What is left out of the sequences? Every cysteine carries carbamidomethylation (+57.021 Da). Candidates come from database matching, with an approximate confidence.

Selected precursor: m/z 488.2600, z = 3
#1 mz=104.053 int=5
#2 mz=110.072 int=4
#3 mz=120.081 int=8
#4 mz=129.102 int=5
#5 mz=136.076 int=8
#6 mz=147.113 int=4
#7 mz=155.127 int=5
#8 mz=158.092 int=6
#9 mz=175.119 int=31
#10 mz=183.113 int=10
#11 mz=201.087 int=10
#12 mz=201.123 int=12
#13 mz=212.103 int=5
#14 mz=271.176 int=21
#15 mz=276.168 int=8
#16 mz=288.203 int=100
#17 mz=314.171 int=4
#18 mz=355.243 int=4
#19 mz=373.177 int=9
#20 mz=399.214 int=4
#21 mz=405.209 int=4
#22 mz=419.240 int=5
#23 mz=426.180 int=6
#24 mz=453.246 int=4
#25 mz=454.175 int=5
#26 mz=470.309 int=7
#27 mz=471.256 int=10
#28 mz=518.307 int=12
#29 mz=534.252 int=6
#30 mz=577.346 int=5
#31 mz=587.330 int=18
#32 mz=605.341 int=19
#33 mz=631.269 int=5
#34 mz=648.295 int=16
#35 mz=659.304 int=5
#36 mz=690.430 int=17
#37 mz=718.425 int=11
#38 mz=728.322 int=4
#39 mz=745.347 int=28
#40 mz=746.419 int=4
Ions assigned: 175.119 = y1 | 276.168 = y2 | 405.209 = y3 | 534.252 = y4 | 648.295 = y5 | 745.347 = y6 | 373.177 = y6 2+ | 419.240 = b3 | 518.307 = b4 | 605.341 = b5 | 718.425 = b6 | 158.092 = y1-NH3 | 631.269 = y5-NH3 | 728.322 = y6-NH3 | 120.081 = b2-NH3 2+ | 587.330 = b5-H2O | 577.346 = a5 | 690.430 = a6 | 183.113 = int. SL-H2O | 201.123 = int. SL | 212.103 = int. PN | 136.076 = imm. Y
Proposed peptides:
- RVYVSLPNEETR [almost certain]
PTMs: none
Molecular formula: C63H103N19O21
Theoretical neutral mass: 1461.7576 Da
Bond coverage: 9 of 11
Observed mass: 1461.758 Da
Residues whose order the peaks leave open: R1-Y3

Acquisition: Organism: Homo sapiens. Recorded for this sample: strain: HEK293; material: cells; extract: total proteome; method: SILAC labelling; fraction: 10. The protease used was trypsin. Frag. method: HCD.